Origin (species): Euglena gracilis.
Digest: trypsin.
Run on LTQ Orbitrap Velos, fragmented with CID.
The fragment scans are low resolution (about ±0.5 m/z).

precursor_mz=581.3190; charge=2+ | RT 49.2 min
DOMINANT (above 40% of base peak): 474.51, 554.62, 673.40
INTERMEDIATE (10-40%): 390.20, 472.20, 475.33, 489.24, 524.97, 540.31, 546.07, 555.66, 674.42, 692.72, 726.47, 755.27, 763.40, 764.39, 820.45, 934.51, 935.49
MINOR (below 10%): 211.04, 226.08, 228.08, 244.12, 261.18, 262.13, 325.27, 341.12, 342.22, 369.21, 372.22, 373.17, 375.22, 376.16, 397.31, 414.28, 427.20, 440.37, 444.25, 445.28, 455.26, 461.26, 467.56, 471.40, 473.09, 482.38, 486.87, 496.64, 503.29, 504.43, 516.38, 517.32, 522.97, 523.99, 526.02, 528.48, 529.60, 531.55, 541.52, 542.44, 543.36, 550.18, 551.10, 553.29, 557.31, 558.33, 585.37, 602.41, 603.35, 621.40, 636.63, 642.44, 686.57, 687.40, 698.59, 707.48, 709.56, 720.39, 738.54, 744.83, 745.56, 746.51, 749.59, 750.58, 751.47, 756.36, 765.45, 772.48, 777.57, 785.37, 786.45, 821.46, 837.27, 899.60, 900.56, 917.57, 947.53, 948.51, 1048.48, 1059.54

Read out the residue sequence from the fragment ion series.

The neutral mass is 1160.623 Da for the 2+ precursor at m/z 581.3190.

Series: y; read from: C-terminus; start: water plus a proton (19.018):
y2 262.13: +243.11 = a gap (could be D + K/Q, or E + N, or G + W, or R + S, in either order)
y3 390.20: +128.07 = K/Q
y4 503.29: +113.09 = L/I
y6 673.40: +170.11 = a gap (could be A + V, or G + L/I, in either order)
y7 820.45: +147.05 = F
y8 934.51: +114.06 = N
y9 1048.48: +113.97 = N
Whole peptide (MH+) minus the last y ion: 113.15 = L/I

b ladder, starting at 1.007 for a proton, read from the N-terminus:
b2 228.08: +227.07 = a gap (could be A + R, or K/Q + V, or L/I + N, in either order)
b3 342.22: +114.14 = N
b4 489.24: +147.02 = F
b5 602.41: +113.17 = L/I
b7 772.48: +170.07 = a gap (could be A + V, or G + L/I, in either order)
Delta mass, final b ion to full peptide (MH+ minus water): 371.14 = a stretch that the mass alone does not identify

b 602.41 plus y 503.29 differs from the neutral mass plus two protons by 56.94 = G

Putting the steps together: LNNFLGL(K/Q)<243.11>. This is not a full sequence. Mass does not tell L from I, so L stands for either.

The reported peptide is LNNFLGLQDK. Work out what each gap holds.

DK accounts for the 243.11 gap (calc. 243.122).
Total: 1160.619 Da calculated, 1160.623 Da from the precursor.

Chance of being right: 0.99
Peak identities:
  673.40 y6
  934.51 y8
  820.45 y7
  489.24 b4
  674.42 y6 M+1
  935.49 y8 M+1
  524.97 y9^2+
  390.20 y3
  472.20 b4-NH3
  228.08 b2
  373.17 y3-NH3
  602.41 b5
  372.22 y3-H2O
  821.46 y7 M+1
  262.13 y2
  342.22 b3
  461.26 a4
  503.29 y4
  244.12 y2-H2O
  211.04 b2-NH3
  585.37 b5-NH3
  1048.48 y9
  772.48 b7